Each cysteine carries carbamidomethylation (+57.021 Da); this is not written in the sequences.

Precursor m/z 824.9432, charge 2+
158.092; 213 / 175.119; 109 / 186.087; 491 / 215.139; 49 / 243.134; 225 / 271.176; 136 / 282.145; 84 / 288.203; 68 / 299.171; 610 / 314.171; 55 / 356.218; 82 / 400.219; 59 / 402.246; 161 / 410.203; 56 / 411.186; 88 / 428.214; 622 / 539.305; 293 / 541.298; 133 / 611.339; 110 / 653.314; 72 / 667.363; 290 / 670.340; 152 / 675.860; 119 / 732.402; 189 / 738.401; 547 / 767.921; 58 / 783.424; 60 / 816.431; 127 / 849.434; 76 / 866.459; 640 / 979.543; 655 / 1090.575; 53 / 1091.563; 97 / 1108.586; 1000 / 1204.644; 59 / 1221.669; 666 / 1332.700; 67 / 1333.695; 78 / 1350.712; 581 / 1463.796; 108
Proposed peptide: NALEIELQAQHNLR - confident
Elemental formula: C70H117N23O23
Precursor error: +1.6 ppm
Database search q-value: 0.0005
Termini: one end was not made by the enzyme
Residues whose order the peaks leave open: none
Marked peaks:
a2: 158.092
y1: 175.119
b2: 186.087
LE-CO internal: 215.139
LE internal: 243.134
a3: 271.176
b3-NH3: 282.145
y2: 288.203
b3: 299.171
ALE internal: 314.171
LEI internal: 356.218
a4: 400.219
y3: 402.246
b4-H2O: 410.203
b4-NH3: 411.186
b4: 428.214
y4: 539.305
b5: 541.298
y10 2+: 611.339
b6-NH3: 653.314
y5: 667.363
b6: 670.340
y11 2+: 675.860
y12 2+: 732.402
y6: 738.401
y13 2+: 767.921
b7: 783.424
p-NH3 2+: 816.431
y7-NH3: 849.434
y7: 866.459
y8: 979.543
y9-H2O: 1090.575
y9-NH3: 1091.563
y9: 1108.586
y10-NH3: 1204.644
y10: 1221.669
y11-H2O: 1332.700
y11-NH3: 1333.695
y11: 1350.712
y12: 1463.796

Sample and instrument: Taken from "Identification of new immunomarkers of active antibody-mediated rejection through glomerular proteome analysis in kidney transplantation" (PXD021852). Sample organism: Homo sapiens. Recorded for this sample: material: laser-microdissected glomeruli from FFPE kidney allograft biopsy. The proteins had been digested by trypsin. The instrument used was Orbitrap Fusion Lumos.